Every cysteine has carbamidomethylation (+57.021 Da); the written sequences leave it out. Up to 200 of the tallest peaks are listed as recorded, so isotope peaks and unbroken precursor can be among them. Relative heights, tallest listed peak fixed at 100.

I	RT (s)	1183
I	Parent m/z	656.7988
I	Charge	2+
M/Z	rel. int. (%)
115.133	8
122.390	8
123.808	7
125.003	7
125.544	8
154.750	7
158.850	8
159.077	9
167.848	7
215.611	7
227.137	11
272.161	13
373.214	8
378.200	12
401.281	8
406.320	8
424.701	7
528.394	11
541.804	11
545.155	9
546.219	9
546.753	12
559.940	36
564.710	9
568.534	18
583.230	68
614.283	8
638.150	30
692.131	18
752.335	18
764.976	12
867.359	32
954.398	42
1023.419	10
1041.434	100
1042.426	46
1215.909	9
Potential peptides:
#1 TGISSN(+0.98)GTSESGSK [90%]
Chemical formula: C50H85N15O26 | Mass error: +3.1 ppm | Protein match: Protein transport protein sec-16A.1 (sec-16A.1, P34643) | Location: 512-525 | Taxon: Caenorhabditis elegans | Precursor neutral mass: 1311.583 Da
What each peak is: 159.08 b2, 272.16 b3, 378.20 y4, 752.34 y8, 867.36 y9, 954.40 y10, 1023.42 y11-18, 1041.43 y11

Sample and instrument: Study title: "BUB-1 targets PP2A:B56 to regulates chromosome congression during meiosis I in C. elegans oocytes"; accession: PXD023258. Organism: Caenorhabditis elegans. GFP-nanobody immunoprecipitation of GFP::BUB-1 from embryo lysate; SDS-PAGE, in-gel DTT/IAA reduction-alkylation and trypsin digestion; Zr-IMAC phosphopeptide enrichment; nanoLC C18 on Q Exactive Plus, DDA top 15; Mascot search. Conditions of this sample: material: embryo extract; genotype: endogenous GFP-tagged BUB-1; treatment: GFP nanobody pull-down. The protease here was trypsin. The mass spectrometer was Q Exactive Plus.